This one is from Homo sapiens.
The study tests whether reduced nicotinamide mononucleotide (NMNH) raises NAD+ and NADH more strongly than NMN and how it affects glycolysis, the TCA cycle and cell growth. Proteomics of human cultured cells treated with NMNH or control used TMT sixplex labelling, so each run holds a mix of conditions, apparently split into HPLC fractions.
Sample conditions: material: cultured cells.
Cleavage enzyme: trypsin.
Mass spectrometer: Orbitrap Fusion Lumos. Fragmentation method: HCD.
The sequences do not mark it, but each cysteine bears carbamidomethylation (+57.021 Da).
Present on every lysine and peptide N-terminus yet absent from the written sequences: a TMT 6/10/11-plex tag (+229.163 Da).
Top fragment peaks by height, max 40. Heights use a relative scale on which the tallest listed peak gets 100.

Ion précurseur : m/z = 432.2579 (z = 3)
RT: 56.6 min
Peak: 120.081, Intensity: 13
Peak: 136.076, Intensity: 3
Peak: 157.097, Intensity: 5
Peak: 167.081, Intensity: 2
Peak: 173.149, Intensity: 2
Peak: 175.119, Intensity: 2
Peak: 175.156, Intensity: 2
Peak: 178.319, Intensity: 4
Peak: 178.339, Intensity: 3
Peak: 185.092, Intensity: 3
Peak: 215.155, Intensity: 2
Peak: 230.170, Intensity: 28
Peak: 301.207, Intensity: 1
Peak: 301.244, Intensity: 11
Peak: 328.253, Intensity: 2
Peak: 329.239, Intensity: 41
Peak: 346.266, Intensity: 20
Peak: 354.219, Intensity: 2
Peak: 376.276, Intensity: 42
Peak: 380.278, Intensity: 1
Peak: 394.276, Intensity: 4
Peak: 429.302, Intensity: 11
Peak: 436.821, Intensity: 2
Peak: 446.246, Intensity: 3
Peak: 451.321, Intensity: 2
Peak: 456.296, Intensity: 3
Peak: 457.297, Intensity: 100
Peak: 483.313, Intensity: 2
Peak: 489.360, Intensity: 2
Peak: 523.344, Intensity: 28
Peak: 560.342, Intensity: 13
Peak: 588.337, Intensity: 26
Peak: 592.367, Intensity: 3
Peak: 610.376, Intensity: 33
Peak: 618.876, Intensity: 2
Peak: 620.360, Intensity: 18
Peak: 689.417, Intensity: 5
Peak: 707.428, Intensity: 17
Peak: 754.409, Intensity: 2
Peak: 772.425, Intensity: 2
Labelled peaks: 376.276: y1; 523.344: y2; 610.376: y3; 707.428: y4; 354.219: y4(2+); 329.239: b1; 457.297: b2; 588.337: b3; 772.425: b5; 592.367: y3-18; 689.417: y4-18; 754.409: b5-18; 301.244: a1; 429.302: a2; 560.342: a3; 157.097: int(PS-28); 167.081: int(PS-18); 185.092: int(PS); 120.081: Imm-F; 230.170: cleaved tag
Ranked matches:
* VQMPSFK, probability 99%
Mods: only the fixed ones
Molecular formula: C54[13C]8H101N11[15N]2O14S
Backbone bonds with an ion: 6 of 6
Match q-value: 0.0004
From protein: Protein AHNAK2 (AHNAK2, Q8IVF2)
Protein's organism: Homo sapiens
Precursor neutral mass: 1293.752 Da
Residues whose order the peaks leave open: none